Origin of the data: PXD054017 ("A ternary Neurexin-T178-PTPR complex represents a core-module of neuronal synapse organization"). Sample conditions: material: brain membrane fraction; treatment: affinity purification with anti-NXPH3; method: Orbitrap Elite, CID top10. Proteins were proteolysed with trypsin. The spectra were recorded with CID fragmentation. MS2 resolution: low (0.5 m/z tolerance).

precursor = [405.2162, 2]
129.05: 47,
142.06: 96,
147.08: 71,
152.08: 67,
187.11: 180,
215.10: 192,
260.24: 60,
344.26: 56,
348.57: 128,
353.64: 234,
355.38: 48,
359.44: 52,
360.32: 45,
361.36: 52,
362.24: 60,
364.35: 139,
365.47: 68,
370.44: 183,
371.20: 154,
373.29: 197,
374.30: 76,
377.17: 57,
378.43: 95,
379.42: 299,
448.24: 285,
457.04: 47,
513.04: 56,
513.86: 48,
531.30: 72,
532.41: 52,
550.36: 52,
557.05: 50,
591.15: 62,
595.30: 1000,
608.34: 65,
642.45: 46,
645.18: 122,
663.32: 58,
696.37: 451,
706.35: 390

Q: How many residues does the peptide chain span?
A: It contains 7 residues.

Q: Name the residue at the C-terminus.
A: Lysine (K)

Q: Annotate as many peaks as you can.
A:
y_1+ +K: 147.08
y_2+ +L: 260.24
y_4+ +GM: 448.24
y_5+ +M(+15.99): 595.30
y_6+ +T: 696.37
y_6++: 348.57
b_2+ +LT: 215.10
b_3+ +M(+15.99): 362.24
b_5+ +GM: 550.36
b_6+ +L: 663.32
y_1-H2O+: 129.05
y_3-H2O+: 373.29
b_3-H2O+: 344.26
a_2+: 187.11

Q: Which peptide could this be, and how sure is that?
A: LTM(+15.99)GMLK
Estimated probability: 0.95